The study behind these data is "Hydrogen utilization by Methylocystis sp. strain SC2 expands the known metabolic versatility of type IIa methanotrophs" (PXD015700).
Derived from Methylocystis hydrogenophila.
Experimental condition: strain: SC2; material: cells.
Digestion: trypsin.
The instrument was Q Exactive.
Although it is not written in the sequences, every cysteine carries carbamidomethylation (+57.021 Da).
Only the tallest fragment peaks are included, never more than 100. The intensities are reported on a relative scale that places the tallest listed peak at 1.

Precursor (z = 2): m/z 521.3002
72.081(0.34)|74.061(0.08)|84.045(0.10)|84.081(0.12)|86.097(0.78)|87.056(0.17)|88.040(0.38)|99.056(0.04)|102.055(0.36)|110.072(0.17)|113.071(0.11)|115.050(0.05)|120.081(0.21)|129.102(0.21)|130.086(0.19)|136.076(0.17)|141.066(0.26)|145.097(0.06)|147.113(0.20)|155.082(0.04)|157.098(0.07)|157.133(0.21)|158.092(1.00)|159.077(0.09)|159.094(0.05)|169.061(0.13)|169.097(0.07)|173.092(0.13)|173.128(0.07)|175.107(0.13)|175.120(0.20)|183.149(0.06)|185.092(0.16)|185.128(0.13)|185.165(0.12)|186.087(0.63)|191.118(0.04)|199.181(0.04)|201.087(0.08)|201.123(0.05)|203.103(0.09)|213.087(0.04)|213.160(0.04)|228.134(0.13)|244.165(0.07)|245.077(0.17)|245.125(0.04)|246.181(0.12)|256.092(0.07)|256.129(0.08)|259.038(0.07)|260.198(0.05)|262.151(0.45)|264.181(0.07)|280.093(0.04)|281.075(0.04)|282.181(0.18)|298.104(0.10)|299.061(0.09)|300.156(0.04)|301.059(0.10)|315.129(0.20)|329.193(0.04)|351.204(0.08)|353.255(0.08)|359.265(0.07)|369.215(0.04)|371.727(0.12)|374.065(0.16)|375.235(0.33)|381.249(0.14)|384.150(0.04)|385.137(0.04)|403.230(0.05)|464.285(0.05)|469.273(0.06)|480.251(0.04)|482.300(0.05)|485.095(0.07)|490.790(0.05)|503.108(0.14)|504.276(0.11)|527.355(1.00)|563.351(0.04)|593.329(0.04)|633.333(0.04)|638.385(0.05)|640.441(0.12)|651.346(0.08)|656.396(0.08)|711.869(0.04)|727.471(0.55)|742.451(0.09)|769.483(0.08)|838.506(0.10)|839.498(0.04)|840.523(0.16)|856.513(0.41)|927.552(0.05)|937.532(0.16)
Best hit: NAESLPALVK (confidence 99%)
Mods: none
Molecular formula: C46H80N12O15
Calculated mass: 1040.5866 Da
Share of listed intensity explained: 57%
Bonds covered: 8 of 9
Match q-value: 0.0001
Peak annotations: 158.092 a2; 527.355 y5; 86.097 imm(L/I); 186.087 b2; 727.471 y7; 856.513 y8; 102.055 imm(E); 72.081 imm(V); 129.102 y1-H2O; 157.133 int AL-CO; 315.129 b3; 147.113 y1; 130.086 y1-NH3; 282.181 int LPA; 87.056 a1; 381.249 int PALV; 169.061 b2-NH3; 173.092 int AE-CO; 185.128 int AL; 640.441 y6; 246.181 y2; 84.081 imm(K-NH3); 185.165 int LV-CO; 298.104 b3-NH3; 84.045 imm(E-H2O); 838.506 y8-H2O; 201.087 int AE; 169.097 int PA; 359.265 y3; 264.181 y5^2; 173.128 int SL-CO; 201.123 int SL; 159.094 a2 iso1; 927.552 y9; 369.215 int SLPA; 384.150 b4-H2O; 385.137 b4-NH3; 213.160 int LV